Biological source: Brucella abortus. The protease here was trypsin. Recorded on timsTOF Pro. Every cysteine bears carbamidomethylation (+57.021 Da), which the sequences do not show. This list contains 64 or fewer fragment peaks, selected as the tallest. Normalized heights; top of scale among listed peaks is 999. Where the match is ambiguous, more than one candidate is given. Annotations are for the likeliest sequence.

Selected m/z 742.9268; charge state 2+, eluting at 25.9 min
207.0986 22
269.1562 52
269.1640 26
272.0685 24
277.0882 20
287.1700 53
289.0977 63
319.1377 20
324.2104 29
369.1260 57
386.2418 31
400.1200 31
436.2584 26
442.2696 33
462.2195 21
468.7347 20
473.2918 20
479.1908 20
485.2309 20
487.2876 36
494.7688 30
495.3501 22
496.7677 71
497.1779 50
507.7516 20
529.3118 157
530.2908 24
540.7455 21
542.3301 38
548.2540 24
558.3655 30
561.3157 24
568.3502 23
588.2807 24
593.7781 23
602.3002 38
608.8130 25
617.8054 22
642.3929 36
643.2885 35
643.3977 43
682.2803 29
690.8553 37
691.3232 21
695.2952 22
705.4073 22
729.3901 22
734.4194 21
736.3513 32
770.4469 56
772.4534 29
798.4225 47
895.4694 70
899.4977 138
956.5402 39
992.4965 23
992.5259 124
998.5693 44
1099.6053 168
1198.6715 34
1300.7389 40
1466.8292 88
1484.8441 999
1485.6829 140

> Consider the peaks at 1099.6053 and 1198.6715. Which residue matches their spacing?
Observed difference: 99.0662. Matching residue: valine (V). Residue mass: 99.0684.

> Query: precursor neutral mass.
Result 1483.839 Da; calc: (m/z − 1.00728) × 2.

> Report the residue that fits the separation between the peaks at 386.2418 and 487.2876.
Measured gap 101.0458 versus residue mass 101.0477: a match to threonine (T).

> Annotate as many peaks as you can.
{"529.3118": "y5", "642.3929": "y6", "770.4469": "y7", "899.4977": "y8", "998.5693": "y9", "1099.6053": "y10", "1198.6715": "y11", "287.1700": "b3", "386.2418": "b4", "487.2876": "b5", "956.5402": "b9", "705.4073": "y13-18^2", "269.1640": "b3-18", "568.3502": "b6-18", "734.4194": "parent-17^2", "1484.8441": "parent"}

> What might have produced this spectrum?
GKTVTVEQIGSPIR (99%)

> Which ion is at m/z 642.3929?
The identity of the m/z 642.3929 peak is y6: the last 6 residues (IGSPIR), charge 1+.

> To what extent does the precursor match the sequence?
Theoretical m/z = 742.9252, thus error = +2.2 ppm.

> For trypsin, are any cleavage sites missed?
Missed cleavages: 1; C-terminal to K2.

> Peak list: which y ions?
y5, y6, y7, y8, y9, y10 and y11.